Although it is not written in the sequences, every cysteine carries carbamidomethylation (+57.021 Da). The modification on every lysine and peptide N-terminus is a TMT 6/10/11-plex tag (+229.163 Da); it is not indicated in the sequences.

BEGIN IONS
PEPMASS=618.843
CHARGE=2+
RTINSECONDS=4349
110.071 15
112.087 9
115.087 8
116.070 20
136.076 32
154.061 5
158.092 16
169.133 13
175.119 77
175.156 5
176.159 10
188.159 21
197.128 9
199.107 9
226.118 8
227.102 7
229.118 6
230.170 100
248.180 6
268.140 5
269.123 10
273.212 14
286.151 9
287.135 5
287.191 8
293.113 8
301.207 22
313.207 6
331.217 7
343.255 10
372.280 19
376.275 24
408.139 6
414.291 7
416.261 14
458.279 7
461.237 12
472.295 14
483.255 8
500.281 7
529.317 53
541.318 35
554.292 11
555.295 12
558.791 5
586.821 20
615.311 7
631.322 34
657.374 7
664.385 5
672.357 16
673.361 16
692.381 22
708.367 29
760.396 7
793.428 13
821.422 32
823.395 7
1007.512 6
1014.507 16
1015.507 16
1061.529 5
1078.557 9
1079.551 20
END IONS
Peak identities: 175.12 is y1+; 416.26 is y3+; 708.37 is y5+; 823.40 is y6+; 301.21 is b1+; 414.29 is b2+; 529.32 is b3+; 692.38 is b4+; 821.42 is b5+; 158.09 is y1-NH3+; 286.15 is y2-NH3+; 273.21 is a1+; 664.39 is a4+; 793.43 is a5+; 408.14 is DYE internal; 112.09 is R-NH3 immonium; 136.08 is Y immonium; 230.17 is whole tag
Ranking: {"AIDYEIQR": "99%"}
Modifications: only the fixed ones
Share of listed intensity explained: 47%
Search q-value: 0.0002
Organism: Homo sapiens
Neutral mass: 1235.671 Da
Order not fixed by the main ion series: I6-Q7

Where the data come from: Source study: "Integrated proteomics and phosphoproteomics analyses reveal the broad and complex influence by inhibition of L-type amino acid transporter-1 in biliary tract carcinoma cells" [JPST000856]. The sample analysed here came from Homo sapiens. Recorded for this sample: strain: KKU-213; material: biliary tract cancer cells; extract: whole proteome. Peptides were generated by digestion with trypsin. The instrument was Q Exactive.